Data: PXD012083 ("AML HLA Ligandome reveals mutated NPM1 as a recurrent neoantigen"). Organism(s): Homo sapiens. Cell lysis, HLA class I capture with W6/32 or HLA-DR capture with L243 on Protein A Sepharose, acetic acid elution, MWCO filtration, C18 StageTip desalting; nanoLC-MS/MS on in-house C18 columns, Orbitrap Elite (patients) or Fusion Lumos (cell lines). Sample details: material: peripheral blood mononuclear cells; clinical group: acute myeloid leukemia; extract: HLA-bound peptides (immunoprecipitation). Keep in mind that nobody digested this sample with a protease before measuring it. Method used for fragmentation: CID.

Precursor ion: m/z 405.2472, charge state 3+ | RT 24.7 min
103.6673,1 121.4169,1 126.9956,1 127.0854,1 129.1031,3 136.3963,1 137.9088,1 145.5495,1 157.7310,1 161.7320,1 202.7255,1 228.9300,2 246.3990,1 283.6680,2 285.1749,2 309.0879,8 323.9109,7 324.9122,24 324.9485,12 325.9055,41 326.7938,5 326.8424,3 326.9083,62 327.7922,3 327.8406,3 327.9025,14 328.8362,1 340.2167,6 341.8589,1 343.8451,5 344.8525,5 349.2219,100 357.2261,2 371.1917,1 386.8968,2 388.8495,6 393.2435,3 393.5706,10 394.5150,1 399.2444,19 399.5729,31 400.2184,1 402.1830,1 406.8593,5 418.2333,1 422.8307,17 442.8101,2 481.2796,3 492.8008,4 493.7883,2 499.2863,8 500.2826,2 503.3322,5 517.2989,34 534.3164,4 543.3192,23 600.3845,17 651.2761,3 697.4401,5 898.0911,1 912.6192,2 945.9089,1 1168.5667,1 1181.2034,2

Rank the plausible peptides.
KTSTVPPSLRK
Est. probability: 99%
Competing matches: none close

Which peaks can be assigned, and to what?
y(1)-H2O 129.10, y(6)-H2O++ 340.22, y(6)++ 349.22, int(SLR) 357.23, parent-H2O+++ 399.24, parent-NH3+++ 399.57, b(4)-H2O 400.22, b(4) 418.23, y(9)++ 492.80, b(5)-H2O 499.29, y(4) 503.33, b(5) 517.30, b(10)++ 534.32, y(10)++ 543.32, y(5) 600.38, y(6) 697.44